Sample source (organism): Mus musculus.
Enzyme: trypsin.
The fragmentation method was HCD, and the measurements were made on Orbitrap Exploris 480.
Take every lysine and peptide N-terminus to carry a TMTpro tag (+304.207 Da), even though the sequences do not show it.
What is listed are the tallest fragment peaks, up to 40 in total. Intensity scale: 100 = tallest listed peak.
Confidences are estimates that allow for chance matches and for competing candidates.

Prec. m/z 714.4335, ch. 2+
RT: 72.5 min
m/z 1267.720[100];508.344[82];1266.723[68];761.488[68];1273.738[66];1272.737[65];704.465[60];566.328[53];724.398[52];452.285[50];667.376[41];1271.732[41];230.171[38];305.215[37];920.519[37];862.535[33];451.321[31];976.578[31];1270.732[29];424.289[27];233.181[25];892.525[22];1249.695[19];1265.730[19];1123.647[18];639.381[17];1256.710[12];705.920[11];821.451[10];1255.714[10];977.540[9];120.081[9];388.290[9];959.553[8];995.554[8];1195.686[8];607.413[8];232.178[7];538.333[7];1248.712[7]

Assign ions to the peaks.
y1 = 451.321, y2 = 508.344, y3 = 607.413, y4 = 704.465, y5 = 761.488, y6 = 862.535, y7 = 976.578, b1 = 452.285, b2 = 566.328, b3 = 667.376, b4 = 724.398, b5 = 821.451, b6 = 920.519, b7 = 977.540, y7-17 = 959.553, a1 = 424.289, a2 = 538.333, a3 = 639.381, a6 = 892.525, prec-17^2 = 705.920, immonium F = 120.081, intact tag = 305.215

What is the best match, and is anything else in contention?
* FNTGPVGK | 99%

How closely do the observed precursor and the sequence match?
The deviation from the calculated m/z of 714.4287 is +6.7 ppm.

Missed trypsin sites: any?
Zero missed sites.

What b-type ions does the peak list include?
b1, b2, b3, b4, b5, b6 and b7.

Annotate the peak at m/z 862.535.
m/z 862.535 represents y6, namely the last 6 residues (TGPVGK), charge 1+.